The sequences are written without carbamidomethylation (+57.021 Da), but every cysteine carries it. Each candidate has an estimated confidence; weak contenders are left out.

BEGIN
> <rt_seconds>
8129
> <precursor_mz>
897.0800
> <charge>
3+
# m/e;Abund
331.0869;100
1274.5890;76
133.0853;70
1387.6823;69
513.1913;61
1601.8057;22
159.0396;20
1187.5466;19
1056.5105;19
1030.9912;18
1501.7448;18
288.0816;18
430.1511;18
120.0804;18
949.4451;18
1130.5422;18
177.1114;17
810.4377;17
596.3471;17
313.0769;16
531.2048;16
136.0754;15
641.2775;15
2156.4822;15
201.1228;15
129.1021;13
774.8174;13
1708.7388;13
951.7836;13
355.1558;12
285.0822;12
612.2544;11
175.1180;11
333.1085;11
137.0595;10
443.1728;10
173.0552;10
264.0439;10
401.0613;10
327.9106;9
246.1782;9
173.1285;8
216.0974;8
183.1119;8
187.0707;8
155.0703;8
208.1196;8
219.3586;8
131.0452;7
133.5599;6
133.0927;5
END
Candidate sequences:
  [Carbamyl]-DGDVTVTNDGATILSMMDVDHQIAK: 90%
Chemical formula: C110H181N31O43S2; Error: -7.0 ppm; Intensity explained: 56%; Backbone bonds with an ion: 11 of 24; From protein: T-complex protein 1 subunit epsilon (CCT5, P48643); Neutral mass: 2688.218 Da
Peak annotations: 331.0869 b3, 1274.5890 y11, 1387.6823 y12, 513.1913 b5-H2O, 1601.8057 y14, 159.0396 b1, 1187.5466 y10, 1056.5105 y9, 430.1511 b4, 1130.5422 y21++, 810.4377 y7, 596.3471 y5, 313.0769 b3-H2O, 531.2048 b5, 201.1228 y2-NH3, 129.1021 y1-H2O, 612.2544 b6-H2O, 173.0552 internal-GD, 216.0974 internal-TN, 131.0452 a1

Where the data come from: This sample is of Homo sapiens origin. Conditions of this sample: run type: fraction series; strain: HEK293; material: cells; dose: 1 mg peptide; fraction: 02. The peptides come from proteins digested with trypsin. MS2 fragmentation method: HCD.